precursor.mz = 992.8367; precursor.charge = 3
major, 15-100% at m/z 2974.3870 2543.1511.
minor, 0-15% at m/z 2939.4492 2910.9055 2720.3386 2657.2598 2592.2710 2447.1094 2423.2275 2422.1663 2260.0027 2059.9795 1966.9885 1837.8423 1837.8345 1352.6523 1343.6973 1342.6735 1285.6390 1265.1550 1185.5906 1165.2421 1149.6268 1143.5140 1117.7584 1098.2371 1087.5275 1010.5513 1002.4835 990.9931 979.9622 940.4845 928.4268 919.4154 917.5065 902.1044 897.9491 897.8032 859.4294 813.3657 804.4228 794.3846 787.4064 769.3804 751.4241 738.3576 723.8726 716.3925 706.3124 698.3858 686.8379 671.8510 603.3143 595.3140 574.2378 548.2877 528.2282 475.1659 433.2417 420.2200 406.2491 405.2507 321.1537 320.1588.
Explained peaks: 405.2507 y3-H2O, 671.8510 y12²⁺, 787.4064 b8-NH3, 794.3846 y15²⁺, 804.4228 b8, 917.5065 b9, 940.4845 y8, 979.9622 y19²⁺, 1285.6390 y11, 1342.6735 y12, 2059.9795 y20
ID: QVAFSASLLTGGQEGSTGPFTSDTTLIYK, probability 60%; alternatively other, probability 40%
Neutral mass: 2975.488 Da
Likely also present: VGYIPSVGMAYYAEFALVETHC[Carbamidomethyl]PTGSR (3+, m/z 992.47): 320.1588 b3, 420.2200 y4, 433.2417 b4, 716.3925 b7, 1143.5140 y10, 1837.8423 y16, 2260.0027 y20, 2543.1511 y23

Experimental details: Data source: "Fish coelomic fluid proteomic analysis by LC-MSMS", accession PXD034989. The protease used was trypsin. MS instrument: timsTOF Pro.